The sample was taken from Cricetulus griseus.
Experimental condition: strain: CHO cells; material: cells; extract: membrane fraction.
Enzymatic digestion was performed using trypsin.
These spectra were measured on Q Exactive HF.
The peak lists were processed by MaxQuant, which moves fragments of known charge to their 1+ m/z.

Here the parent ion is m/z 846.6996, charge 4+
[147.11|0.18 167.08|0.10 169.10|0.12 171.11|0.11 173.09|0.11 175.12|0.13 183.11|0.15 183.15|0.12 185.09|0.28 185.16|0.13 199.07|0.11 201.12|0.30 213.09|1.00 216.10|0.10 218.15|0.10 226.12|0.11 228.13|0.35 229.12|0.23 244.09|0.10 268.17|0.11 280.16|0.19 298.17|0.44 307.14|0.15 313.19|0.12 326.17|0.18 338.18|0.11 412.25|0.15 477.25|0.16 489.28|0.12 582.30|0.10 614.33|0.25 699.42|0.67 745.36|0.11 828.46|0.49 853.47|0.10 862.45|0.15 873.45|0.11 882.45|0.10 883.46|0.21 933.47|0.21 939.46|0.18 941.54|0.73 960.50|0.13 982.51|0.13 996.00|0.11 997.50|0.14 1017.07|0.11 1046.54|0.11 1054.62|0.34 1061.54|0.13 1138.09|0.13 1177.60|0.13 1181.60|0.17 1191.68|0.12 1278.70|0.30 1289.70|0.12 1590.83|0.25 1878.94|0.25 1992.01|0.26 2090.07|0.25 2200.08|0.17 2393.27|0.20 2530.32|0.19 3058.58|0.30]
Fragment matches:
- b3, 228.13
- y2-NH3, 201.12
- y20, 2090.07
- y15, 1590.83
- b10, 883.46
- y9, 933.47
- y1, 147.11
- y18^2, 939.46
- b13, 1181.60
- y8, 862.45
- b5, 412.25
- b11, 982.51
- internal QAI, 313.19
- y12, 1289.70
- internal PAV, 268.17
- y19^2, 996.00
- y17-NH3^2, 873.45
- y2, 218.15
Best candidate: GVAALTSDPAVQAIVLDTASDVLDKASSLIDEAK
Match confidence: 0.90
Molecular formula: C146H247N37O54; Theoretical neutral mass: 3382.7719 Da; Error: -0.8 ppm; Intensity explained: 25%; Residues the ladder does not order: G1-A3, A4-L5, T6-A10, Q12-A13, D17-A19, S20-V22, L23-K25, S27-E32